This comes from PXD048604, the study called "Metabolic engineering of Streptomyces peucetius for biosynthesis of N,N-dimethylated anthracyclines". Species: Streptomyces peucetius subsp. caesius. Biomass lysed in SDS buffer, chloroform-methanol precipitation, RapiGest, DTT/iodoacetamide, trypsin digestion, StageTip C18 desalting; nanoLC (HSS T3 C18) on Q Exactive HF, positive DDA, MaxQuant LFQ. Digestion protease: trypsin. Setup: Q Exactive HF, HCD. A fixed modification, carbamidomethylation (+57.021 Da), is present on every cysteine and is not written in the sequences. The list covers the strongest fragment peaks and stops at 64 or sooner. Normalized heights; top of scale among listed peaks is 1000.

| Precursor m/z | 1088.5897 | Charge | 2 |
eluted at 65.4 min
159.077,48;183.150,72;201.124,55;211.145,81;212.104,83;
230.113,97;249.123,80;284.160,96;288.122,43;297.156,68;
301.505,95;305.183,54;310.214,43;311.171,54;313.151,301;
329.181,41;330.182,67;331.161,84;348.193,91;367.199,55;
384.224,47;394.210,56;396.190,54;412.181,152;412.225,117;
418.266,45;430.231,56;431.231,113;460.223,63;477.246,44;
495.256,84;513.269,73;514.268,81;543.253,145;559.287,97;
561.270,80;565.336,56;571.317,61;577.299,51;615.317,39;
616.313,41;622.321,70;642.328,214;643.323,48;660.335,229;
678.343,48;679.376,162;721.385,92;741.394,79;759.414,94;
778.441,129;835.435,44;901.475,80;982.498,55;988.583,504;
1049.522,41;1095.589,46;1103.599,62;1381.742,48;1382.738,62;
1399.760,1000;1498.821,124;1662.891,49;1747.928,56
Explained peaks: y3 at 305.183; y4 at 418.266; y5 at 565.336; y6 at 679.376; y7 at 778.441; y9 at 988.583; y10 at 1103.599; y13 at 1399.760; y14 at 1498.821; b2 at 159.077; b3 at 230.113; b4 at 331.161; b5 at 430.231; b7 at 678.343; y13-18 at 1381.742; y13-17 at 1382.738; y14-17^2 at 741.394; b3-18 at 212.104; b4-18 at 313.151; b5-18 at 412.225; b6-18 at 513.269; b7-18 at 660.335; b8-18 at 759.414; int. PI-28 at 183.150; int. TV at 201.124; int. PI at 211.145; int. TF at 249.123; int. PAQ at 297.156; int. PIV at 310.214; int. GATV at 329.181; int. VTF-18 at 330.182; int. VTF at 348.193; int. PAQD at 412.181; int. PAQDPI at 622.321
Sequence: TGATVTFVPAQDPIVNFLGTK (99%)
Mods: none; Molecular formula: C100H158N24O30; Mass error: +3.3 ppm; Matched intensity: 67%; Bond coverage: 13 of 20; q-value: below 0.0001; Taxon: Streptomyces peucetius; Precursor neutral mass: 2175.165 Da